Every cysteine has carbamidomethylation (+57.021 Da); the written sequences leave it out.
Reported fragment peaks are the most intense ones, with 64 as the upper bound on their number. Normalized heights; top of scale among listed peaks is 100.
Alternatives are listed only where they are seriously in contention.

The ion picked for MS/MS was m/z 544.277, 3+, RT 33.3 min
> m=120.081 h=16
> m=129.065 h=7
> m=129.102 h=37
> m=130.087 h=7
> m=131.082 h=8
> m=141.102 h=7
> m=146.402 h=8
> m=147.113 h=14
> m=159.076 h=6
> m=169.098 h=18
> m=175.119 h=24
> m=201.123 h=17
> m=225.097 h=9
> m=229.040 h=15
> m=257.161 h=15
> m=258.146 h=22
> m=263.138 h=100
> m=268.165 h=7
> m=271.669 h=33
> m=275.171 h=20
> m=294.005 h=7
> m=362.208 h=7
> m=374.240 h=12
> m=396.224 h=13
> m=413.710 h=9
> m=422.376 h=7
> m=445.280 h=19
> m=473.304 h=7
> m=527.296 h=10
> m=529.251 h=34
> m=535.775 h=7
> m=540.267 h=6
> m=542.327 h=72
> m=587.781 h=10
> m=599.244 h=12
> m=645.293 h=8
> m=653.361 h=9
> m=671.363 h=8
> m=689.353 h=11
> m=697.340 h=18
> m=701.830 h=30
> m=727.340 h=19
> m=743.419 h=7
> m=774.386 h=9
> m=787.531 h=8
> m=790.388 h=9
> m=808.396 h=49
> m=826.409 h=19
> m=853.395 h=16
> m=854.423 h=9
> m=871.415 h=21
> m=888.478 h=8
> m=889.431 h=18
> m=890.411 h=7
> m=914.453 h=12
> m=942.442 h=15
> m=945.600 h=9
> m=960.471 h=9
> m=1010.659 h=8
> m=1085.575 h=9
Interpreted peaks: 147.11: y1, 275.17: y2, 374.24: y3, 445.28: y4, 542.33: y5, 271.67: y5++, 671.36: y6, 889.43: b8, 960.47: b9, 129.10: y1-H2O, 130.09: y1-NH3, 257.16: y2-H2O, 258.15: y2-NH3, 653.36: y6-H2O, 529.25: b4-H2O, 697.34: b6-H2O, 871.42: b8-H2O, 942.44: b9-H2O, 268.17: internal PAV, 396.22: internal PAVQ, 120.08: imm F
Possible identities:
1. ENFRPASSAEPAVQK - almost certain, 99%
Molecular formula: C70H111N21O24
Theoretical neutral mass: 1629.8111 Da
Explained intensity: 43%
Backbone bonds with an ion: 7 of 14
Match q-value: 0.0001

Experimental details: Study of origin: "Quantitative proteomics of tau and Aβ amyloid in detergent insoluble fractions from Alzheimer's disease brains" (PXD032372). Source species: Homo sapiens. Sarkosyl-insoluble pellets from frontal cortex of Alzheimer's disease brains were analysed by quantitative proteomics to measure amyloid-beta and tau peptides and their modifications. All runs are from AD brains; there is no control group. Sample conditions: material: frontal cortex; clinical group: Alzheimer's disease. Proteolytic enzyme: trypsin. MS/MS on Orbitrap Eclipse, fragmentation by HCD.